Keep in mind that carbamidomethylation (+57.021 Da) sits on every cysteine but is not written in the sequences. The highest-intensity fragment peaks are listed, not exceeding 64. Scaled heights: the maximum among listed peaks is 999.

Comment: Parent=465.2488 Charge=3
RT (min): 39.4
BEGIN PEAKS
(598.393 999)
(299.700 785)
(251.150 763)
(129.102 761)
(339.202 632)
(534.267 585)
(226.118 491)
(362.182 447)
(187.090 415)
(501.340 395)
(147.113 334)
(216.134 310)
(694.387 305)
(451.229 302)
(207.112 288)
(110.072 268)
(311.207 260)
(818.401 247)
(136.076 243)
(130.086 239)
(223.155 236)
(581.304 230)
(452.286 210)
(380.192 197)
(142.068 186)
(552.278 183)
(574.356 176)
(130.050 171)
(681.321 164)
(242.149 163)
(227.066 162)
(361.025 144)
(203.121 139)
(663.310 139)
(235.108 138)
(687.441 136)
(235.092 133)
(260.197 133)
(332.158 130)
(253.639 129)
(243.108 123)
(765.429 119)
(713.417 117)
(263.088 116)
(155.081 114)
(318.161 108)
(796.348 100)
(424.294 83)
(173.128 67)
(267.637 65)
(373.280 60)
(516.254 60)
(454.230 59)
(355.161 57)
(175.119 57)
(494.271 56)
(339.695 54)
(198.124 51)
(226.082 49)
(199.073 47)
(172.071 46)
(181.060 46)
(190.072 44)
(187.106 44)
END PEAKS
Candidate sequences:
* HLEATEN(deam)PGALIK - 99%
PTMs: deamidation on N7
Chemical formula: C61H100N16O21
Error: -0.2 ppm
Intensity explained: 64%
Protein: Ribulose-phosphate 3-epimerase (RPE, Q96AT9)
Order taken from the database: H1-L2, G9-A10
Fragment annotation:
598.393	y6
299.700	y6++
251.150	b2
129.102	y1-H2O
339.202	int. PGAL
534.267	b5-H2O
226.118	b4++
362.182	b3-H2O
501.340	y5
147.113	y1
451.229	b4
110.072	immonium H
130.086	y1-NH3
223.155	a2
452.286	int. PGALI
380.192	b3
552.278	b5
681.321	b6
242.149	int. GAL
663.310	b6-H2O
260.197	y2
332.158	b6-H2O++
713.417	y7
155.081	int. PG
796.348	b7
267.637	b5-H2O++
373.280	y3

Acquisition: The origin of the sample is Homo sapiens. Fragmentation = HCD.